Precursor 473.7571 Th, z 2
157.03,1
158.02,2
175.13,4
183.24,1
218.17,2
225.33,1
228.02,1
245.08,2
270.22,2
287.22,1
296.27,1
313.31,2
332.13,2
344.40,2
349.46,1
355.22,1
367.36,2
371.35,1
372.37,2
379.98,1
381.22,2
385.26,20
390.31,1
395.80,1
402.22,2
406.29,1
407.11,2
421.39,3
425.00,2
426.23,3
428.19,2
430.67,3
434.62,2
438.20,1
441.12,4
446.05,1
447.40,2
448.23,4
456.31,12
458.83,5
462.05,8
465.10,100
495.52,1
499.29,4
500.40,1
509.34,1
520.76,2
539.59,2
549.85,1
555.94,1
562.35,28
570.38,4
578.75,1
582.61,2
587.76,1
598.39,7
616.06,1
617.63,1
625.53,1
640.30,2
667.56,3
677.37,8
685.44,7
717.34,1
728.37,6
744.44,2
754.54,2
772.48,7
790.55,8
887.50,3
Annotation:
- 175.13: y1+
- 245.08: y2-NH3+
- 332.13: y3-NH3+
- 367.36: b3-H2O+
- 385.26: b3+
- 448.23: y4+
- 465.10: parent-H2O++
- 499.29: b4+
- 500.40: b4+ M+1
- 562.35: y5+
- 570.38: a5+
- 598.39: b5+
- 677.37: y6+
- 685.44: b6+
- 790.55: y7+
Putative IDs:
1) RIDNVSSR | 99%
Mods: none
Theoretical neutral mass: 945.4992 Da
Precursor mass error: +0.5 ppm
Matched intensity: 62%
Stretches of unproven order: none

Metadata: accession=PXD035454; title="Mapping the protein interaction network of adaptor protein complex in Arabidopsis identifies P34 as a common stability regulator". Source species: Arabidopsis thaliana. The study maps the protein interaction network of the five adaptor protein complexes and the TPLATE complex in Arabidopsis thaliana. It uses affinity purification (single-step and tandem) and TurboID proximity labelling with tagged baits in transgenic cell suspension cultures. A hub protein, P34, was identified and studied as a stability regulator of clathrin-associated AP complexes. Experimental condition: material: cell suspension culture. Peptides were produced with trypsin as the protease. The fragment scans are low resolution (about ±0.5 m/z).